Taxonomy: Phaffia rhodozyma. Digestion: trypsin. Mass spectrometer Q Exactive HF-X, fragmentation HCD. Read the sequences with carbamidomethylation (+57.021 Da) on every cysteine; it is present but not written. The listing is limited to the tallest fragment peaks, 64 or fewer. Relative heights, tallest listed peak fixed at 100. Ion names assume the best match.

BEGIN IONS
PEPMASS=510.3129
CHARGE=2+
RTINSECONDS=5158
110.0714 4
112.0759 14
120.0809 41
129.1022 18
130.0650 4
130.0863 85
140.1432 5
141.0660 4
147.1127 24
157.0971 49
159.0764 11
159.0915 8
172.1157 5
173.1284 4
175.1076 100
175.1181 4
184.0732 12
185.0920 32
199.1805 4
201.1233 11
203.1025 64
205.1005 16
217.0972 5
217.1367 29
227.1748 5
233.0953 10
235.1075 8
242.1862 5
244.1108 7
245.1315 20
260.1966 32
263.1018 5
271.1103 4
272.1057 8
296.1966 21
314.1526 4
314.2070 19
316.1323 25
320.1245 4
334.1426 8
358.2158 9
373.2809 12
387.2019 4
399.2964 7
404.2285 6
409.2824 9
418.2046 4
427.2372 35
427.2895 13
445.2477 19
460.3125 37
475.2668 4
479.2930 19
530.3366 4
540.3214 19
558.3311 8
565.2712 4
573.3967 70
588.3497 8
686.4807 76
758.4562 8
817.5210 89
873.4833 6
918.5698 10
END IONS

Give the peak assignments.
y1 at 147.1127, y2 at 260.1966, y3 at 373.2809, y4 at 460.3125, y5 at 573.3967, y6 at 686.4807, y7 at 817.5210, y8 at 918.5698, b2 at 203.1025, b3 at 334.1426, y1-H2O at 129.1022, y1-NH3 at 130.0863, y2-H2O at 242.1862, b2-H2O at 185.0920, b3-H2O at 316.1323, a2 at 175.1076, LS-CO internal at 173.1284, IL-CO internal at 199.1805, LS internal at 201.1233, TM-CO internal at 205.1005, MI-CO internal at 217.1367, IL internal at 227.1748, TM internal at 233.0953, MI internal at 245.1315, ILS-H2O internal at 296.1966, ILS internal at 314.2070, MIL internal at 358.2158, ILSI internal at 427.2895, MILS internal at 445.2477

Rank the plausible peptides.
TTMILSILK [near certain]

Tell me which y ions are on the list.
y1, y2, y3, y4, y5, y6, y7 and y8.